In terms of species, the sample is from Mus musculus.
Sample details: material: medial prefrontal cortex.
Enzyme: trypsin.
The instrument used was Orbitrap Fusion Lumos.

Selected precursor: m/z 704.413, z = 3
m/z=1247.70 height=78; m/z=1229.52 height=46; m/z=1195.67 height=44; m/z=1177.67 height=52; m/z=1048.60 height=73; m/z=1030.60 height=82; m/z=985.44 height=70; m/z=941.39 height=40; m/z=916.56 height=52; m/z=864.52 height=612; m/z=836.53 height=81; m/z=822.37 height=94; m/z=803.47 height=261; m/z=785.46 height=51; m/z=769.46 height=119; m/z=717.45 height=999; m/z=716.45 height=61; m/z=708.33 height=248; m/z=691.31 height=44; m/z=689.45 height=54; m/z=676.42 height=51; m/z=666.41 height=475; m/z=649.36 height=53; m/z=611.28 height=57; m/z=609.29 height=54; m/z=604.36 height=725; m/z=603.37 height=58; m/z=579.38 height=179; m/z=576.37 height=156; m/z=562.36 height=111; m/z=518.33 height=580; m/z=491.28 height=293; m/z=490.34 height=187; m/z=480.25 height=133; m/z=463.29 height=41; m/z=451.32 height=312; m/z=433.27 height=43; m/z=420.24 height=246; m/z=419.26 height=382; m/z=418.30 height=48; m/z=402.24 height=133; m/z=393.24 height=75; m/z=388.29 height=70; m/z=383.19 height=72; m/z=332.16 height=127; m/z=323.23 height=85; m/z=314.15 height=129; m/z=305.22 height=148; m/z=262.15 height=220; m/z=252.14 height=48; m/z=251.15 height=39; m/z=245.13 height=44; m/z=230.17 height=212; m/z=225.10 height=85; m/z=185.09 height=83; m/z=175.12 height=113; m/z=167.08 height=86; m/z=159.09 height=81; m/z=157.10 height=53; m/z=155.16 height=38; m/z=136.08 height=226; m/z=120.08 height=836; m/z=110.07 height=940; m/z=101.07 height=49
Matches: {"[+304.2071]-DAILFPSFIHSQK[+304.2071]": "possible, 50%", "[+304.2071]-DALLFPSFIHSQK[+304.2071]": "possible, 50%"}
I/L variants: identical fragment masses.
Neutral mass: 2110.217 Da
Labelled peaks (first sequence):
| m/z | ion |
|---|---|
| 451.32 | y1 +K[+304.2071] |
| 579.38 | y2 +Q |
| 666.41 | y3 +S |
| 803.47 | y4 +H |
| 402.24 | y4^2+ |
| 916.56 | y5 +I |
| 420.24 | b1 +[+304.2071]-D |
| 491.28 | b2 +A |
| 604.36 | b3 +I |
| 717.45 | b4 +L |
| 864.52 | b5 +F |
| 1048.60 | b7 +PS |
| 1195.67 | b8 +F |
| 562.36 | y2-17 |
| 785.46 | y4-18 |
| 393.24 | y4-18^2+ |
| 1030.60 | b7-18 |
| 1177.67 | b8-18 |
| 463.29 | a2 |
| 576.37 | a3 |
| 689.45 | a4 |
| 836.53 | a5 |
| 157.10 | int(PS-28) |
| 167.08 | int(PS-18) |
| 185.09 | int(PS) |
| 225.10 | int(HS) |
| 245.13 | int(FP) |
| 251.15 | int(IH) |
| 314.15 | int(FPS-18) |
| 332.16 | int(FPS) |
| 101.07 | immonium Q |
| 110.07 | immonium H |
| 120.08 | immonium F |
| 305.22 | tag ion |